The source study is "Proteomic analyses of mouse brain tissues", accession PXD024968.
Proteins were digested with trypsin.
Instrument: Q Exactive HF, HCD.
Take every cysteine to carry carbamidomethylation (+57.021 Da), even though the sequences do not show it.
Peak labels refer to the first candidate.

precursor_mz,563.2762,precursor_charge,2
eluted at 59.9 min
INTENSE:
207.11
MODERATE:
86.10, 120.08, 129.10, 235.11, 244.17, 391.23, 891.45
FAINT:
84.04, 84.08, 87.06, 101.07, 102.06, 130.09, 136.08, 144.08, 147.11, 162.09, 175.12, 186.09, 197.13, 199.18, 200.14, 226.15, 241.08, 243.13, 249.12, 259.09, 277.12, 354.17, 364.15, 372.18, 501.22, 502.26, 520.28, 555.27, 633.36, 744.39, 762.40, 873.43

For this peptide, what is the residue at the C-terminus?
K, lysine.

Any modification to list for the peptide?
No, none to report.

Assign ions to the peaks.
ion	m/z
a2	207.11
Imm-L/I	86.10
y2	244.17
Imm-F	120.08
y7	891.45
y1-18	129.10
b2	235.11
y3	391.23
y6	762.40
y5	633.36
Imm-K-17	84.08
y4	520.28
y1	147.11
Imm-E	102.06
Imm-E-18	84.04
internal EL	243.13
internal EE	259.09
y2-18	226.15
internal EEL	372.18
internal FE	277.12
internal EEL-18	354.17
internal FE-28	249.12
y7-18	873.43
y1-17	130.09
b3	364.15
y4-18	502.26
y6-18	744.39
internal EE-18	241.08

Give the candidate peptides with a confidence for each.
1. SFEELEFPK 0.99

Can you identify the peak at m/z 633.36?
m/z 633.36 is assigned as y5, that is, the last 5 residues (LEFPK), charge 1+.

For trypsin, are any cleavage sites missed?
The peptide contains none.

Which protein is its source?
Phosphorylase b kinase regulatory subunit beta (Phkb, Q7TSH2), residues 676 to 684.

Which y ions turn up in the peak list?
y1, y2, y3, y4, y5, y6 and y7.